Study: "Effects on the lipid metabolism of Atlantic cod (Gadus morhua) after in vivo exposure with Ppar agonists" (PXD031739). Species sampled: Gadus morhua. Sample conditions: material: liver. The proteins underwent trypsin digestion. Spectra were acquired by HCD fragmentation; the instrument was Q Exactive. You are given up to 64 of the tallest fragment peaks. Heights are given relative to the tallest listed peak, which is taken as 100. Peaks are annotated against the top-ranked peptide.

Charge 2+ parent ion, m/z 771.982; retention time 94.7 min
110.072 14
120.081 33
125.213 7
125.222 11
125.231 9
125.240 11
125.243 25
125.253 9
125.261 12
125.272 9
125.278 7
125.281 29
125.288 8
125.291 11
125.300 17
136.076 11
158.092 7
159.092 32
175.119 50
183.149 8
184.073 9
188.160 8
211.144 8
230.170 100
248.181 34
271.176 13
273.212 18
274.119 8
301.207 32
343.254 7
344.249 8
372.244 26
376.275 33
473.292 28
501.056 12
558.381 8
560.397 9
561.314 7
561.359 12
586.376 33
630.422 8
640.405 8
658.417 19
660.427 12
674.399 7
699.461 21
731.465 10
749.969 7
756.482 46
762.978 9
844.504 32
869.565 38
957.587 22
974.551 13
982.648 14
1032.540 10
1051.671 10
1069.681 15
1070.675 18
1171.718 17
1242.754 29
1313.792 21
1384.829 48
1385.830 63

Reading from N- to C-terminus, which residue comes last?
Arginine, symbol R.

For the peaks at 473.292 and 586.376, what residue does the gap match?
That is a gap of 113.084, so it matches leucine or isoleucine (L/I) (residue mass 113.084).

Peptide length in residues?
The peptide is 12 residues long.

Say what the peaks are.
175.119: y1 +R
561.314: y4 +SWL
674.399: y5 +L
844.504: y7 +GL
957.587: y8 +L
1070.675: y9 +L
1171.718: y10 +T
1242.754: y11 +A
301.207: b1 +[TMT6plex]-A
372.244: b2 +A
473.292: b3 +T
586.376: b4 +L
699.461: b5 +L
756.482: b6 +G
869.565: b7 +L
982.648: b8 +L
1069.681: b9 +S
158.092: y1-17
271.176: y2-17
1051.671: b9-18
273.212: a1
344.249: a2
558.381: a4
762.978: parent-18^2
274.119: internal SW
159.092: imm. W
230.170: tag ion

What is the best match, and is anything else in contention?
[TMT6plex]-AATLLGLLSWLR
Reliability: 0.99